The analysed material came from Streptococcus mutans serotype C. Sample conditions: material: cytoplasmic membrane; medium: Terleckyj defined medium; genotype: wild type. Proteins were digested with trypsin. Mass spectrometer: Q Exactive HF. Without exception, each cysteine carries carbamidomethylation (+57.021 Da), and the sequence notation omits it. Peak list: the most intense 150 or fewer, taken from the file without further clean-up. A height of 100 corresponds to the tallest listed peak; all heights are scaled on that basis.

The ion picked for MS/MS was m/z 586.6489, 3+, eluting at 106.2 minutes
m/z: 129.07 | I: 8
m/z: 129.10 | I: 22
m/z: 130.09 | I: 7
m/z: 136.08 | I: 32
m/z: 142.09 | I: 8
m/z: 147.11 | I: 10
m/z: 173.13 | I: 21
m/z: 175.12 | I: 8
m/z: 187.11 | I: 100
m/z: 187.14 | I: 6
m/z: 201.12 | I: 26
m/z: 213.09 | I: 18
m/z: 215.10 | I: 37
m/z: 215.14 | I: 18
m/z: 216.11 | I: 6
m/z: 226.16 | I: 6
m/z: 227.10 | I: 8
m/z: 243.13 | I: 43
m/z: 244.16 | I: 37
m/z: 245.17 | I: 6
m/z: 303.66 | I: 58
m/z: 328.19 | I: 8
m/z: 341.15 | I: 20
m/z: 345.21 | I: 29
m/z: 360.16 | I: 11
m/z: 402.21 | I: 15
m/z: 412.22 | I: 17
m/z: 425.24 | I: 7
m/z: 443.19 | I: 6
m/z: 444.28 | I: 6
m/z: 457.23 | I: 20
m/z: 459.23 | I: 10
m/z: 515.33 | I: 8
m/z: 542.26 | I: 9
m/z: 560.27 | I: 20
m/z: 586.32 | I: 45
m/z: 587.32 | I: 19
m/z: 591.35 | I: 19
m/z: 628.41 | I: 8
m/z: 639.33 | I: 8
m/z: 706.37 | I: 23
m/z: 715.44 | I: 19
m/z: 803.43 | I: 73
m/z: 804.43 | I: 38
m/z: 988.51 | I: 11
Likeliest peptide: DVLELSLGQPDFVTPK
Match confidence: 99%
PTMs: none
Elemental formula: C80H128N18O26
Error: +0.1 ppm
Intensity explained: 71%
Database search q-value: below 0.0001
Protein: Asparagine--oxo-acid transaminase (aspB, Q8DTM1)
Labelled peaks:
y1-H2O	129.10
y1-NH3	130.09
y1	147.11
internal LS-CO	173.13
a2	187.11
internal LS	201.12
internal PD	213.09
b2	215.10
internal LE-CO	215.14
b2 iso1	216.11
y2-H2O	226.16
internal LE	243.13
y2	244.16
y2 iso1	245.17
b3	328.19
internal QPD	341.15
y3	345.21
internal PDF	360.16
y7++	402.21
y4	444.28
b4	457.23
internal PDFV	459.23
internal PDFVT	560.27
y5	591.35
b6-H2O	639.33
y6	706.37
y7	803.43
y7 iso1	804.43
y9	988.51